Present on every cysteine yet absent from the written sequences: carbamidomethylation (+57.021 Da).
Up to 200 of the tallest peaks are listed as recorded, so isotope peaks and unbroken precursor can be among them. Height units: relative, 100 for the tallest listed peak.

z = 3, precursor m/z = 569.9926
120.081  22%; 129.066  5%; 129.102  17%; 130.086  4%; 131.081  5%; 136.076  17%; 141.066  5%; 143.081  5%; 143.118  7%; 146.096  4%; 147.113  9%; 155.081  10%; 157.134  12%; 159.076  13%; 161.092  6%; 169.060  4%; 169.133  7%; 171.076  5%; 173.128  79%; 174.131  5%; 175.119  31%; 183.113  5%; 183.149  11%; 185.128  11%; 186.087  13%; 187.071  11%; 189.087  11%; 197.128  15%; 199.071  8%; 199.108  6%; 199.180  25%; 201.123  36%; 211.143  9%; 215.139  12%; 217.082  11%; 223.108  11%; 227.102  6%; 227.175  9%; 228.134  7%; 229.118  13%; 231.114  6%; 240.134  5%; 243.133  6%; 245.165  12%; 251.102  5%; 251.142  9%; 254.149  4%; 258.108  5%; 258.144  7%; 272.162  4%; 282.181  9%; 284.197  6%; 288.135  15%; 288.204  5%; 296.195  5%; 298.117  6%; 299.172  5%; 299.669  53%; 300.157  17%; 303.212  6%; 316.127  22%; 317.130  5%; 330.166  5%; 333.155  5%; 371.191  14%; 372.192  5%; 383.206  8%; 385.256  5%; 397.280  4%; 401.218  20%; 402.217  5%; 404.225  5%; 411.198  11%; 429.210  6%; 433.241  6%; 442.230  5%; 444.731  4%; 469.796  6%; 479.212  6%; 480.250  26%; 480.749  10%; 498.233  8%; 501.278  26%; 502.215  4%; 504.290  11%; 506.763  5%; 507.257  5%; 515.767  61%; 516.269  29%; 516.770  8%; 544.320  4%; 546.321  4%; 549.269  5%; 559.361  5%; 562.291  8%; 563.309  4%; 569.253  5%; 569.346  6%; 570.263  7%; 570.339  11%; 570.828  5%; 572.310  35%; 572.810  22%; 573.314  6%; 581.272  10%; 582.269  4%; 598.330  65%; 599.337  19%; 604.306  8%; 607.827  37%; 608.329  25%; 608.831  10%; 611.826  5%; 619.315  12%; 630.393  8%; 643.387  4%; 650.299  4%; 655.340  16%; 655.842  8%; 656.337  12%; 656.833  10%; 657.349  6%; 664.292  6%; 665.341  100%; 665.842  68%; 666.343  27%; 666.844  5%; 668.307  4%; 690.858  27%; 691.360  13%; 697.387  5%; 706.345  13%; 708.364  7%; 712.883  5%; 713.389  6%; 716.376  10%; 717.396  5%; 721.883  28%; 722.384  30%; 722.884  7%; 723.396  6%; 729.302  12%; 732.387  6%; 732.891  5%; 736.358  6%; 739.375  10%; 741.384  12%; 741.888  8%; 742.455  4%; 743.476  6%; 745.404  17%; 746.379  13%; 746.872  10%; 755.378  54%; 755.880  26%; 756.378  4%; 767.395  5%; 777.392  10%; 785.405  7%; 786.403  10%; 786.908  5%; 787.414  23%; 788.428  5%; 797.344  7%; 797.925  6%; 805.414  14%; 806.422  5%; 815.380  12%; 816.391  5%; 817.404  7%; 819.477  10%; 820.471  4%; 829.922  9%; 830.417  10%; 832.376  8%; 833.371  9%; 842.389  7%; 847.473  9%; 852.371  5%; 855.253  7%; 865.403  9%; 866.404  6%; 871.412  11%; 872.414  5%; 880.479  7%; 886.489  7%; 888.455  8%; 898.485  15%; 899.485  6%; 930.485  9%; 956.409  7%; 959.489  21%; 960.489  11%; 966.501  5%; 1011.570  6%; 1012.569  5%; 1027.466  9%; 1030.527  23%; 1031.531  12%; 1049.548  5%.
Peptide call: IGLLISGDELVPPGTAR
Chance of being right: 0.90
Close rivals: none in contention
Molecular formula: C76H130N20O24; Monoisotopic mass: 1706.9567 Da; Explained intensity: 12%; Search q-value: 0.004
Assignments: 143.118 = a2+; 175.119 = y1+; 251.142 = y5++; 284.197 = b3+; 299.669 = y6++; 397.280 = b4+; 404.225 = y4+; 501.278 = y5+; 598.330 = y6+; 599.337 = y6+ isotope; 712.883 = y14++; 713.389 = y14++ isotope; 880.479 = b9-H2O+; 898.485 = b9+; 899.485 = b9+ isotope; 1011.570 = b10+; 1012.569 = b10+ isotope

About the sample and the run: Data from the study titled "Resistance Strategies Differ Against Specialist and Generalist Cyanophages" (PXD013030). The sample: organism: Synechococcus; treatment: uninfected. Digested with trypsin. The spectra come from Q Exactive, and fragmentation was by HCD.